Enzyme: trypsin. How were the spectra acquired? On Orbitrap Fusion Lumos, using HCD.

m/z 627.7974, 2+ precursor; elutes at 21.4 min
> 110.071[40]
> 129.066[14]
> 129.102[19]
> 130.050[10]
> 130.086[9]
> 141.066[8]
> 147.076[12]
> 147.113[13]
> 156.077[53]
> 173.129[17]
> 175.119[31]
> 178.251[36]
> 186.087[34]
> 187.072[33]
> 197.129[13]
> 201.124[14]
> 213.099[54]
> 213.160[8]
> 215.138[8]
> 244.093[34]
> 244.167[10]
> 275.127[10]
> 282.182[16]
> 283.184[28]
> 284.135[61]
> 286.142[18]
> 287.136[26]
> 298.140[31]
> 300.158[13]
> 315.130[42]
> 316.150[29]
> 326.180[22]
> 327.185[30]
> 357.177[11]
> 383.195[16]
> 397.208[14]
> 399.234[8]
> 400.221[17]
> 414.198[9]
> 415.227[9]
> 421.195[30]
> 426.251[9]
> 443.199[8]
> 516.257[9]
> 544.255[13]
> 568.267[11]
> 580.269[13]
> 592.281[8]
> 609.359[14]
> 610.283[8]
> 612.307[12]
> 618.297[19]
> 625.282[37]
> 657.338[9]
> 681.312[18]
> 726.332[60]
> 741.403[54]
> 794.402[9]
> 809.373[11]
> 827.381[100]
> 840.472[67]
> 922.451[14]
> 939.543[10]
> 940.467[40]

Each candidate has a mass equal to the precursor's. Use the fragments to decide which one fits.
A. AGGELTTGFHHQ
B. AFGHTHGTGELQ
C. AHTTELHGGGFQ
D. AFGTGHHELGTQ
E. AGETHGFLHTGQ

A, which is AGGELTTGFHHQ. Matched b and y fragment ions: 13 for A, 3 for B, 2 for C, 2 for D and 3 for E.

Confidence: 0.99
Annotated peaks: 147.076 -> y1; 284.135 -> y2; 421.195 -> y3; 568.267 -> y4; 625.282 -> y5; 726.332 -> y6; 827.381 -> y7; 414.198 -> y7²⁺; 940.467 -> y8; 592.281 -> y11²⁺; 129.066 -> b2; 186.087 -> b3; 315.130 -> b4; 130.050 -> y1-NH3; 809.373 -> y7-H2O; 922.451 -> y8-H2O; 612.307 -> b7-H2O; 287.136 -> a4; 244.093 -> int. GGE; 300.158 -> int. GEL; 357.177 -> int. GGEL; 110.071 -> H immonium